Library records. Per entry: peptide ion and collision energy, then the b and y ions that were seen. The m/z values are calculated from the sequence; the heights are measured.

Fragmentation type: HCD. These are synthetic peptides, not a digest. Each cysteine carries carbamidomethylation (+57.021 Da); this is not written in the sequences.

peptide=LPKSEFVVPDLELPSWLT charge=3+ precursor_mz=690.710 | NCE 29
Peak: 120.0655, Intensity: 46 <y1>
Peak: 211.1441, Intensity: 12 <b2>
Peak: 233.1496, Intensity: 28 <y2>
Peak: 401.2289, Intensity: 20 <b7++>
Peak: 450.7631, Intensity: 5 <b8++>
Peak: 555.3137, Intensity: 8 <b5>
Peak: 603.3137, Intensity: 27 <y5>
Peak: 677.8663, Intensity: 13 <b12++>
Peak: 702.3821, Intensity: 22 <b6>
Peak: 801.4505, Intensity: 91 <b7>
Peak: 826.4507, Intensity: 9 <b15++>
Peak: 900.5189, Intensity: 100 <b8>
Peak: 1112.5986, Intensity: 6 <b10>
Peak: 1170.6041, Intensity: 11 <y10>
Peak: 1354.7253, Intensity: 11 <b12>
Peak: 1467.8093, Intensity: 17 <b13>

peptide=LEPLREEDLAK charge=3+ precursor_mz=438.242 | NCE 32
Peak: 147.1128, Intensity: 46 <y1>
Peak: 218.1499, Intensity: 27 <y2>
Peak: 243.1339, Intensity: 26 <b2>
Peak: 331.2340, Intensity: 18 <y3>
Peak: 369.7109, Intensity: 1 <b6++>
Peak: 430.7273, Intensity: 2 <y7++>
Peak: 446.2609, Intensity: 3 <y4>
Peak: 487.2693, Intensity: 9 <y8++>
Peak: 535.7957, Intensity: 100 <y9++>
Peak: 575.3035, Intensity: 1 <y5>
Peak: 600.3170, Intensity: 7 <y10++>
Peak: 704.3461, Intensity: 1 <y6>
Peak: 738.4145, Intensity: 1 <b6>
Peak: 860.4472, Intensity: 1 <y7>
Peak: 973.5313, Intensity: 1 <y8>
Peak: 982.4840, Intensity: 2 <b8>
Peak: 1095.5681, Intensity: 1 <b9>

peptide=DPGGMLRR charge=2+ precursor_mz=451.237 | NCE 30
Peak: 175.1190, Intensity: 3 <y1>
Peak: 213.0870, Intensity: 1 <b2>
Peak: 270.1085, Intensity: 1 <b3>
Peak: 288.1759, Intensity: 1 <y4++>
Peak: 316.6867, Intensity: 1 <y5++>
Peak: 327.1299, Intensity: 1 <b4>
Peak: 331.2201, Intensity: 1 <y2>
Peak: 345.1974, Intensity: 2 <y6++>
Peak: 393.7238, Intensity: 100 <y7++>
Peak: 444.3041, Intensity: 1 <y3>
Peak: 458.1704, Intensity: 1 <b5>
Peak: 575.3446, Intensity: 1 <y4>
Peak: 632.3661, Intensity: 1 <y5>
Peak: 689.3875, Intensity: 1 <y6>
Peak: 727.3556, Intensity: 1 <b7>